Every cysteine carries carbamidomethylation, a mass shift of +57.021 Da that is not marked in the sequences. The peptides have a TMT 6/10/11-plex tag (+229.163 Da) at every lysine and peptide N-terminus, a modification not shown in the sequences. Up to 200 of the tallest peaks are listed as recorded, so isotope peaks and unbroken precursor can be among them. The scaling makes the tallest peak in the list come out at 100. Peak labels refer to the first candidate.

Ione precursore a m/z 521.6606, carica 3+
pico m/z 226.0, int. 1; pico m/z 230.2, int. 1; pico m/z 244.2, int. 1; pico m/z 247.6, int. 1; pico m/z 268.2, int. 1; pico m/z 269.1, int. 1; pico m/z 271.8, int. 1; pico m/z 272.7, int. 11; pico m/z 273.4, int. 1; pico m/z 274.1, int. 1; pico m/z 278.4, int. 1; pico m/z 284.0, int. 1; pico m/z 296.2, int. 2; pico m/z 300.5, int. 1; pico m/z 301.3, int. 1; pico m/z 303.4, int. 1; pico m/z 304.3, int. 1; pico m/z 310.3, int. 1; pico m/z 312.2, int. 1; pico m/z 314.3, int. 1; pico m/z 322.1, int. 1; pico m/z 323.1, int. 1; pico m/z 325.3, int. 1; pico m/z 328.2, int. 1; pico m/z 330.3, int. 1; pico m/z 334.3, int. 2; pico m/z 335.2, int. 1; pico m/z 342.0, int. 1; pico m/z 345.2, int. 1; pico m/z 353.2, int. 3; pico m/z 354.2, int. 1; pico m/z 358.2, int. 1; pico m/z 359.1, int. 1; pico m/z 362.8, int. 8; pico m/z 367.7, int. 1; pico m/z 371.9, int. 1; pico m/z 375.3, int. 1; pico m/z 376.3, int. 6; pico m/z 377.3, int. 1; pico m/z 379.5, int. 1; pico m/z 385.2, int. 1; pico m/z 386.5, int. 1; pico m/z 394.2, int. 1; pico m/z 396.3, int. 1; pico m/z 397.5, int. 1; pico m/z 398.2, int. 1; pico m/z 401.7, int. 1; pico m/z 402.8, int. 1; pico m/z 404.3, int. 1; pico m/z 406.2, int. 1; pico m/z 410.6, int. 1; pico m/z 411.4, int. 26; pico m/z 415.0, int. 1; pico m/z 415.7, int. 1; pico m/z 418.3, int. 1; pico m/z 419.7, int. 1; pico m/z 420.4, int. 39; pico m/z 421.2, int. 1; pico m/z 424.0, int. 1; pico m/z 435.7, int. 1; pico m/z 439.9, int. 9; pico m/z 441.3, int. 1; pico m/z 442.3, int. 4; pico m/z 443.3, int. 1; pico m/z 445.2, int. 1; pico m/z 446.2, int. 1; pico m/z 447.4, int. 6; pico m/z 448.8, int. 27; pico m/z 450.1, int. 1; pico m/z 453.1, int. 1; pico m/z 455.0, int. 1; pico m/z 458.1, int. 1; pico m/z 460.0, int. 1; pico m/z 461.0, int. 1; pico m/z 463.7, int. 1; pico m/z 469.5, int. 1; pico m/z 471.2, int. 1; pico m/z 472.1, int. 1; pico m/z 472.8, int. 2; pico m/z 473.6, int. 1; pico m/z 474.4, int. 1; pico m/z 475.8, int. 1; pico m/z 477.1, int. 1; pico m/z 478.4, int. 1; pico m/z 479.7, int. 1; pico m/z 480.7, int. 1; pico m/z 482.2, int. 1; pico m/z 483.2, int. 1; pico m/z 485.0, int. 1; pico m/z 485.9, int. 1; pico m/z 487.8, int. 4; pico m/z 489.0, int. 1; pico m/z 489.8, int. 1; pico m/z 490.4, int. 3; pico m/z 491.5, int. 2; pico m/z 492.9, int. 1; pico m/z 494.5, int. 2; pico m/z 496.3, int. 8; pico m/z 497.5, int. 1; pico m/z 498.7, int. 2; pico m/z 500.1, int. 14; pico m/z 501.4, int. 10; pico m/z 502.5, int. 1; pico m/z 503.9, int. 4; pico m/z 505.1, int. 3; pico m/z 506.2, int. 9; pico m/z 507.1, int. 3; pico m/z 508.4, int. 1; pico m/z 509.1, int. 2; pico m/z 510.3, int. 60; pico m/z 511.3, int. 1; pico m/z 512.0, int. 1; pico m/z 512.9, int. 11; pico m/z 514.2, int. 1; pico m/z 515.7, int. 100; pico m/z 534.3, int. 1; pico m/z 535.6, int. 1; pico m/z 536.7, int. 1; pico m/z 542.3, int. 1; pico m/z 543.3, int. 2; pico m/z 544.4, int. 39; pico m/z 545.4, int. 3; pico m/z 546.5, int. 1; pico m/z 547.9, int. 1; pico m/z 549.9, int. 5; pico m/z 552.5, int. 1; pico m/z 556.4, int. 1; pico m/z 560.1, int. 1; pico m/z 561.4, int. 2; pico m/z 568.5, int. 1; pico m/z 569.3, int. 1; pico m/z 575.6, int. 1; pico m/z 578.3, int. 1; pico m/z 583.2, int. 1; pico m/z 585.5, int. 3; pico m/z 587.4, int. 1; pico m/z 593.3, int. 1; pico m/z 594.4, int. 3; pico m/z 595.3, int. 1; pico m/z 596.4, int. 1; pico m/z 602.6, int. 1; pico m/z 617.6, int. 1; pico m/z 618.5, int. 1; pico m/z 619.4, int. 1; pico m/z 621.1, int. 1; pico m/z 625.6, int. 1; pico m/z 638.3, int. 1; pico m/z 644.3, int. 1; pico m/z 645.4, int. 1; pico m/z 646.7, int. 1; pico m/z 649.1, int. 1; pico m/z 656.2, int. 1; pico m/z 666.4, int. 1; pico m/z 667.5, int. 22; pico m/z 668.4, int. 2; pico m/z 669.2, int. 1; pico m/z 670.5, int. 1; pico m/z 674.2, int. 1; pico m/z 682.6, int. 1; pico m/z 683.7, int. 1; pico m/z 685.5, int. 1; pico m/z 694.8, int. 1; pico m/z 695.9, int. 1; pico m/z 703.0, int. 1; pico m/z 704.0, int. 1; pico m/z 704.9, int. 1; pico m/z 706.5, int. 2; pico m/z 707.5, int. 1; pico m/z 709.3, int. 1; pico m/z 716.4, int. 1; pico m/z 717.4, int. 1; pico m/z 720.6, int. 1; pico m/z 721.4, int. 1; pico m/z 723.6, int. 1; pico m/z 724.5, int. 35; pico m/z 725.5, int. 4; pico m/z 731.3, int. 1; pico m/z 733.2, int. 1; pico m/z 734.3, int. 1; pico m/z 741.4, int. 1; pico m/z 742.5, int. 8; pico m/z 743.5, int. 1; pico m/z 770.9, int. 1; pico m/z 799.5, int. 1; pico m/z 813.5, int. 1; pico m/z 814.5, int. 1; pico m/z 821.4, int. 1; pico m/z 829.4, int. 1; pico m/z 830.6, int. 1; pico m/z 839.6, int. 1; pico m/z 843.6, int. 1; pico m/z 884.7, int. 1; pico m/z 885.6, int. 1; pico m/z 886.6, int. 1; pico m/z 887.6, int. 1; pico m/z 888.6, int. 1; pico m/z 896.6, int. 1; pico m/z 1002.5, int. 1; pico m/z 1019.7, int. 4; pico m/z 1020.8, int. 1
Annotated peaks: 272.7 is y3^2, 376.3 is y1, 377.3 is y1 iso1, 411.4 is b6^2 or y6-H2O^2, 420.4 is y6^2, 439.9 is y7-H2O^2, 442.3 is b2, 443.3 is b2 iso1, 447.4 is y2, 448.8 is y7^2, 501.4 is b8-H2O^2, 503.9 is y8-H2O^2, 510.3 is b8^2, 512.9 is y8^2, 515.7 is p-H2O^3, 544.4 is y3, 545.4 is y3 iso1, 549.9 is b9-H2O^2, 585.5 is b10-H2O^2, 594.4 is b10^2, 667.5 is b4, 668.4 is b4 iso1, 706.5 is b5-H2O, 707.5 is b5-H2O iso1, 724.5 is b5, 742.5 is y5, 743.5 is y5 iso1, 1019.7 is b8, 1020.8 is b8 iso1
ID: VLPQGPPTPAK - near certain
PTMs: only the fixed ones
Chemical formula: C67[13C]8H125N15[15N]2O18
Matched intensity: 72%
Backbone bonds with an ion: 8 of 10
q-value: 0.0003
Taxon: Homo sapiens
Observed mass: 1561.960 Da
Stretches of unproven order: V1-L2, P7-T8

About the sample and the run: The origin of the sample is Homo sapiens. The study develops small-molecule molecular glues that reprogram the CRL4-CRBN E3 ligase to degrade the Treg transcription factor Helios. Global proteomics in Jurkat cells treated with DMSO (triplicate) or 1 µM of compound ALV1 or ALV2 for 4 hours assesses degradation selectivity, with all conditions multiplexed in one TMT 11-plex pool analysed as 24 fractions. Sample conditions: run type: fraction series; strain: Jurkat; material: cells; health: T-cell acute lymphoblastic leukemia cell line; time: 4 hours; tmt channels: vehicle (DMSO) x3, ALV1 1 µM, ALV2 1 µM; fraction: 22. Enzyme: trypsin. Mass spectrometer: Orbitrap Fusion Lumos. Fragmentation method: CID. Fragment masses are of low resolution, good to about 0.5 m/z.